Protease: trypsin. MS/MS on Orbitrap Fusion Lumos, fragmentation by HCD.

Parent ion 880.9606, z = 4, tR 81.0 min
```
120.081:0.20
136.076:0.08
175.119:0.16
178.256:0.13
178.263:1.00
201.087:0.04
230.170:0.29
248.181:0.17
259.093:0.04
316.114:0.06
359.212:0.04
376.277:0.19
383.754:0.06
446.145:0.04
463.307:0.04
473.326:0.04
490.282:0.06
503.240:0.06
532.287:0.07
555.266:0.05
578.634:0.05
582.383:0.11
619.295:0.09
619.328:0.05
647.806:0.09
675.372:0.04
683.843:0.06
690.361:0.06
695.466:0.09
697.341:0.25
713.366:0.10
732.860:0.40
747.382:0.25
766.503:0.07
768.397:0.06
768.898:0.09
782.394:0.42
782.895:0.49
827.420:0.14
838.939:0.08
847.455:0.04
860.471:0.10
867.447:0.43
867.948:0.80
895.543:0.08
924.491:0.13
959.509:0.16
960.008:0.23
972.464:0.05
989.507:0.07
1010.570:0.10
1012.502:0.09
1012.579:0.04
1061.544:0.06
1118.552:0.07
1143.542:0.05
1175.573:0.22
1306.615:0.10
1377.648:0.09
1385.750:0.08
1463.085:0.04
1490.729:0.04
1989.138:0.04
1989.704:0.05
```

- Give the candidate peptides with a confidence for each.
  (+229.16)-EAPADMGAHQGVAVLGIALIAMGEEIGAEMALR
Confidence: near certain, 99%

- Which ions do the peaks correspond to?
  175.12 y1 | 230.17 tag ion | 316.11 int GEE | 359.21 b1 | 490.28 y4 | 555.27 b9^2 | 619.30 b10^2 | 619.33 y5 | 647.81 b11^2 | 690.36 y6 | 697.34 b12^2 | 713.37 b5 | 732.86 b13^2 | 747.38 y7 | 782.39 b14^2 | 782.90 b14^2 13C | 838.94 b15^2 | 860.47 y8 | 867.45 b16^2 | 867.95 b16^2 13C | 959.51 b18^2 | 960.01 b18^2 13C | 972.46 b8 | 989.51 y9 | 1118.55 y10 | 1175.57 y11 | 1306.62 y12 | 1377.65 y13 | 1490.73 y14

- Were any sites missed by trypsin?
  None.